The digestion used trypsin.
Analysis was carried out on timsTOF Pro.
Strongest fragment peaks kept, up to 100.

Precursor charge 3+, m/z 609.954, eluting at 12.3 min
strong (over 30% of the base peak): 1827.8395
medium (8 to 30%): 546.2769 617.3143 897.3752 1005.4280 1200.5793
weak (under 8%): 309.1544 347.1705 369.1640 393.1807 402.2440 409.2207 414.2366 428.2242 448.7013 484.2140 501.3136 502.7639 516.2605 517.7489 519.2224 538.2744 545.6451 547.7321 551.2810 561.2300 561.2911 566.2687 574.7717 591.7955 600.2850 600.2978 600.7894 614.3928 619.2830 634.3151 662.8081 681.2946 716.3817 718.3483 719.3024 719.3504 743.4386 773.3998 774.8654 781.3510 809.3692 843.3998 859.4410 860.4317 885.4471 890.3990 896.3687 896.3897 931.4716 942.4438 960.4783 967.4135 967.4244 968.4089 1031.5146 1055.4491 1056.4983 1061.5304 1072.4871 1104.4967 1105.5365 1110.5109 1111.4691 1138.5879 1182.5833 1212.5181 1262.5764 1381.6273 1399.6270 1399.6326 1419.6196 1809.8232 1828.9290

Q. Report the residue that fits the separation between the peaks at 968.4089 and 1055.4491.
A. With a residue mass of 87.0320, serine (S) matches the gap of 87.0402.

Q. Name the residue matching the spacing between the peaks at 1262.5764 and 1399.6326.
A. The two peaks differ by 137.0562; this matches histidine (H), residue mass 137.0589.

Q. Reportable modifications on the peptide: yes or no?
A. Yes, report cyclisation to pyroglutamate on the N-terminus.

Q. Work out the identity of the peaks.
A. [(409.2207, "y3"), (519.2224, "b10-H2O++"), (538.2744, "a5"), (546.2769, "y4"), (547.7321, "b11-H2O++"), (566.2687, "b5"), (600.2850, "y5-NH3"), (617.3143, "y5"), (681.2946, "b6"), (716.3817, "y6"), (773.3998, "y7"), (809.3692, "y15++"), (843.3998, "y8-NH3"), (860.4317, "y8"), (897.3752, "b8"), (931.4716, "y9"), (968.4089, "b9"), (1055.4491, "b10"), (1262.5764, "y12"), (1381.6273, "y13-H2O"), (1399.6326, "y13"), (1419.6196, "b14"), (1827.8395, "precursor")]

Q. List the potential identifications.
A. [Gln->pyro-Glu]-QVAFHDTDASGVAHFSR
Match probability: 0.99

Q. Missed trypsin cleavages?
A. Zero missed sites.

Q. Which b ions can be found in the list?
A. b5, b6, b8, b9, b10 and b14.

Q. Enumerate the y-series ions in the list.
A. y3, y4, y5, y6, y7, y8, y9, y12, y13 and y15.

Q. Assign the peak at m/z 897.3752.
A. At m/z 897.3752 the ion is b8, which denotes the first 8 residues (QVAFHDTD), charge 1+.